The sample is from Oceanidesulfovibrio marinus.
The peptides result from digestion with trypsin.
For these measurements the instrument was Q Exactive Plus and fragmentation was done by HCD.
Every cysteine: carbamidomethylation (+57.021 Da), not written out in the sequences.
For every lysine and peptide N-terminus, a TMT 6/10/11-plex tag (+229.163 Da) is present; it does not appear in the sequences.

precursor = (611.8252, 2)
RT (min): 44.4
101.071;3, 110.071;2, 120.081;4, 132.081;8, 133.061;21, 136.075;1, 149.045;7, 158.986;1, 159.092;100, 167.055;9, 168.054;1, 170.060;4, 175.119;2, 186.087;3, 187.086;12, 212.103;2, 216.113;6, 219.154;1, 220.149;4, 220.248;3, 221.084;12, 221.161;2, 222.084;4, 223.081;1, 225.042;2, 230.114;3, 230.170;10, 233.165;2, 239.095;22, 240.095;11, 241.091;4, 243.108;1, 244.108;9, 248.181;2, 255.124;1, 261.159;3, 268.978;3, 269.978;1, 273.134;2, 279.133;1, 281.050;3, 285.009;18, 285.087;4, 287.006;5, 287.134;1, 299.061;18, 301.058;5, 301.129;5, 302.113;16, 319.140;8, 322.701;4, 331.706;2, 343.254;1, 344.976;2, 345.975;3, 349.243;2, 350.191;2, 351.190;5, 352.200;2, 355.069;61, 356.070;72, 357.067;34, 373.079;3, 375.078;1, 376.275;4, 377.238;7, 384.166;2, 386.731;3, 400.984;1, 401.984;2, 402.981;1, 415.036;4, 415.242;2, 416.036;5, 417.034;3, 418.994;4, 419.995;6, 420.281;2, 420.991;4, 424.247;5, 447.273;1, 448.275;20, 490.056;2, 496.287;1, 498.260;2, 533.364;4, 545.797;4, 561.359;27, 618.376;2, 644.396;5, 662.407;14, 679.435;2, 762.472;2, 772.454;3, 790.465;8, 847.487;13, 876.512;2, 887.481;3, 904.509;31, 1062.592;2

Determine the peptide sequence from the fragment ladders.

The precursor ion (m/z 611.8252, charge 2+) has a neutral mass of 1221.636 Da.

b ions read from the N-terminal end; the starting point is a proton (1.007):
b1 377.238: +376.231 = F with the terminal +229.16
b2 448.275: +71.037 = A
b3 561.359: +113.084 = L/I
b4 662.407: +101.048 = T
b5 790.465: +128.058 = Q
b6 847.487: +57.022 = G
b7 904.509: +57.022 = G
Mass difference, last b ion to MH+ minus H2O: 300.12 = perhaps H + Y, or N + W (order unknown)

Result: FALTQGG[gap 300.12], incomplete where a mass is shown. L = Leu or Ile.

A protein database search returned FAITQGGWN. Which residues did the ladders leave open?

300.12: WN, 300.122 by calculation
Its calculated mass is 1221.635 Da, and the precursor gives 1221.636.

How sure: 0.99
What each peak is:
159.092	imm W
904.509	b7
561.359	b3
133.061	y1
448.275	b2
302.113	y2-NH3
662.407	b4
847.487	b6
230.170	cleaved tag
790.465	b5
319.140	y2
377.238	b1
644.396	b4-H2O
301.129	y2-H2O
533.364	a3
120.081	imm F
772.454	b5-H2O
101.071	imm Q
887.481	b7-NH3
876.512	a7
420.281	a2
762.472	a5
349.243	a1
243.108	internal QGG
287.134	internal TQG